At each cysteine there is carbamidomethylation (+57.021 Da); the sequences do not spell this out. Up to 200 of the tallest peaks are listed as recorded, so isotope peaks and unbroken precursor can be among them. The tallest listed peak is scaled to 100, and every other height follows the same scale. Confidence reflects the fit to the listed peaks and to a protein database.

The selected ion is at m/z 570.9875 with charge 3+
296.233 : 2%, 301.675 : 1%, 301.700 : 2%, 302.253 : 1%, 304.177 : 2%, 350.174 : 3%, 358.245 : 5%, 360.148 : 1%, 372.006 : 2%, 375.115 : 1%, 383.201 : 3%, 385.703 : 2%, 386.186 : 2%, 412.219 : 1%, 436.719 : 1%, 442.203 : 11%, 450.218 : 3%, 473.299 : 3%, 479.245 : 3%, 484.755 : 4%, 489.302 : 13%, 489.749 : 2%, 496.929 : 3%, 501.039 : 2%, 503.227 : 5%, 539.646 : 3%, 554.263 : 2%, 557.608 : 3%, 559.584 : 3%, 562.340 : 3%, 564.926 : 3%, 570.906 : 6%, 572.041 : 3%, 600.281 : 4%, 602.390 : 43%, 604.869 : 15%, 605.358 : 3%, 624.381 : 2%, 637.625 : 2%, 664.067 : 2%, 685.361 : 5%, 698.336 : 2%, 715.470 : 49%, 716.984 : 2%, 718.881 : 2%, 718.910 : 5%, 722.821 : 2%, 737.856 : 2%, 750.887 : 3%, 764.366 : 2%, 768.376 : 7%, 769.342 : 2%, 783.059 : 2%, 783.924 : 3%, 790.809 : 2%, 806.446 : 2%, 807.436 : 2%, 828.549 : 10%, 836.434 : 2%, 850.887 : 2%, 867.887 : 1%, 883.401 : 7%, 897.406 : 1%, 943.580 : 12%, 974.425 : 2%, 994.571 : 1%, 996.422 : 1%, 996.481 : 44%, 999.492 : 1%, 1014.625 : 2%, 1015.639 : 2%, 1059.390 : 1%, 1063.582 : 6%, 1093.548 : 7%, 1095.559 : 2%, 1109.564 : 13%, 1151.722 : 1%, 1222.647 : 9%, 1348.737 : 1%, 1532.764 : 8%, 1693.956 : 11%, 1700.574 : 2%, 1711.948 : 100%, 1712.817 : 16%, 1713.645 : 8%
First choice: VKDCPPADLIIK[hydroxyisobutyryl]QK
P(correct): 90%
Monoisotopic mass: 1709.9386 Da
Precursor error: +1.2 ppm
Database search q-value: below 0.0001
Source protein: Glutathione S-transferase theta-1 (Gstt1, Q64471)
Protein positions: 217-230
Ion assignments: y5 715.470, b9 996.481, y4 602.390, y10²⁺ 604.869, y3 489.302, b10 1109.564, y7 943.580, b8²⁺ 442.203, y6 828.549, b11 1222.647, b8 883.401, b7 768.376, b4 503.227, y5²⁺ 358.245, b5 600.281, b9-H2O²⁺ 489.749, y13²⁺ 806.446, b12²⁺ 718.881, y4²⁺ 301.700, y8 1014.625

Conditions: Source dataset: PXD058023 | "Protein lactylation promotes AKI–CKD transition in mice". The sample derives from Mus musculus. Sample conditions: material: kidney. The enzyme used for digestion was trypsin. Measured on timsTOF Pro. These are deconvoluted peaks, so an ion of higher charge, the precursor included, can appear at its 1+ m/z.